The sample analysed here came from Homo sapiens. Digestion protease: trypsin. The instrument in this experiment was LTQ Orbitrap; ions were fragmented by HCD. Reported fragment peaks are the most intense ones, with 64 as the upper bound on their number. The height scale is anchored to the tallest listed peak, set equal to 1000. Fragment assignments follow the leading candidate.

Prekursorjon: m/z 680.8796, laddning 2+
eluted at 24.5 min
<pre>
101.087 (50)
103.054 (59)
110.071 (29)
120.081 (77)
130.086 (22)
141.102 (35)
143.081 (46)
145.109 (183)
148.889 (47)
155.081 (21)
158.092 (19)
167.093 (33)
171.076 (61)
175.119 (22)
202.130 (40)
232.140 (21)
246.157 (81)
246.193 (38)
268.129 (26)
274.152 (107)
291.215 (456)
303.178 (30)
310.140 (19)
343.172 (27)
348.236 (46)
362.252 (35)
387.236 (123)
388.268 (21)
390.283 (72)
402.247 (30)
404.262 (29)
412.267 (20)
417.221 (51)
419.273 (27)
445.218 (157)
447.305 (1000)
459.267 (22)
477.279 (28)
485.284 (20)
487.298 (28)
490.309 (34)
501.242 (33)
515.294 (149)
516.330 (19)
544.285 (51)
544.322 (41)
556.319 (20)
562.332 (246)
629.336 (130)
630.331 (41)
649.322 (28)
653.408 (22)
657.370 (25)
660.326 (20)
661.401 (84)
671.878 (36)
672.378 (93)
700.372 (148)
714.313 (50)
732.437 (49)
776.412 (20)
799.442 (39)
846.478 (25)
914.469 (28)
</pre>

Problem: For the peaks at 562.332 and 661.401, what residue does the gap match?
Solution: The observed gap, 99.069, agrees with the residue mass of valine (V), 99.068.

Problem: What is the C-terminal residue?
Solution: Residue: lysine (K).

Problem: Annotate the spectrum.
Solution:
y1: 291.215
y2: 390.283
y3: 447.305
y4: 562.332
y5: 661.401
y6: 732.437
y7: 846.478
b1: 274.152
b2: 387.236
b3: 515.294
b4: 629.336
b5: 700.372
b6: 799.442
b7: 914.469
y4-18: 544.322
a1: 246.157
a3: 487.298
prec-18(2+): 671.878
prec-17(2+): 672.378
tag ion: 145.109

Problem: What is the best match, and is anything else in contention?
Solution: [iTRAQ4plex]-EIQNAVN[Deamidated]GVK[iTRAQ4plex]
Assignment confidence: 90%

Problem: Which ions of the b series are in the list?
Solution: b1, b2, b3, b4, b5, b6 and b7.

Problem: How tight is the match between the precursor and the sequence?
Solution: The theoretical m/z is 680.8874, which gives an error of -11.4 ppm.

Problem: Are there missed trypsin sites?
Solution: Count: 0.

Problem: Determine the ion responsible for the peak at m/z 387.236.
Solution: Peak m/z 387.236 -> b2: the first 2 residues (EI), charge 1+.